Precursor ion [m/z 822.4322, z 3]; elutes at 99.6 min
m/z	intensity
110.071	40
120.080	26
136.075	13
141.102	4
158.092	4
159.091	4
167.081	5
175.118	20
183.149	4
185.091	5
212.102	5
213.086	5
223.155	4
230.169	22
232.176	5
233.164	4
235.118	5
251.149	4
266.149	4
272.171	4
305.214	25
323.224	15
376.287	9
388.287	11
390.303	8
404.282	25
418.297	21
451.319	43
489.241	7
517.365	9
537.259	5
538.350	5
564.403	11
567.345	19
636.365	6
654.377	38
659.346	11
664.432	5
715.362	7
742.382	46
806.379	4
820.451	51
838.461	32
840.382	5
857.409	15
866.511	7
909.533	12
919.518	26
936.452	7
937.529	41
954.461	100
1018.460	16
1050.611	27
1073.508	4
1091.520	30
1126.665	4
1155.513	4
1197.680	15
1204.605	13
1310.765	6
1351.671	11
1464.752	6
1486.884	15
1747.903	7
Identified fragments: 175.118 (y1), 489.241 (y5), 659.346 (y7), 806.379 (y8), 1018.460 (y10), 1155.513 (y11), 404.282 (b1), 567.345 (b2), 654.377 (b3), 838.461 (b5), 937.529 (b6), 1050.611 (b7), 1197.680 (b8), 1310.765 (b9), 158.092 (y1-NH3), 742.382 (y8-CH4SO), 857.409 (y9-CH4SO), 954.461 (y10-CH4SO), 1091.520 (y11-CH4SO), 1204.605 (y12-CH4SO), 1351.671 (y13-CH4SO), 1464.752 (y14-CH4SO), 1747.903 (y17-CH4SO), 636.365 (b3-H2O), 820.451 (b5-H2O), 919.518 (b6-H2O), 376.287 (a1), 909.533 (a6), 167.081 (int. SP-H2O), 185.091 (int. SP), 213.086 (int. PD), 223.155 (int. LH-CO), 235.118 (int. HP), 251.149 (int. LH), 110.071 (immonium H), 120.080 (immonium F), 136.075 (immonium Y), 305.214 (cleaved tag)
Top candidate: (tmtpro)-VYSPSVLFLHPDM(ox)GIGGAER (confidence 99%)
PTMs: a TMTpro tag on the N-terminus and oxidation on M13; Formula: C105[13C]7H174N26[15N]2O32S; Calculated monoisotopic mass: 2464.2745 Da; Bonds covered: 13 of 19; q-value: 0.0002; From protein: Alpha-1,3/1,6-mannosyltransferase ALG2 (Alg2, Q9DBE8); Taxon: Mus musculus; Precursor neutral mass: 2464.275 Da; Order not shown by the fragments: P4-S5, P11-D12, G14-I15, G16-E19

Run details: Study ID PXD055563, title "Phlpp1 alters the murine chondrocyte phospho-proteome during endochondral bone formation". The biological source of the sample is Mus musculus. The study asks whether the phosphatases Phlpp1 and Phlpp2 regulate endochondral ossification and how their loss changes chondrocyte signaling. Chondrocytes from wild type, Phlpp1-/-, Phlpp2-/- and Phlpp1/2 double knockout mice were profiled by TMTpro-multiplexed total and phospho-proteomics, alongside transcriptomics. Peptides were generated by digestion with trypsin. Which instrument? Orbitrap Fusion Lumos.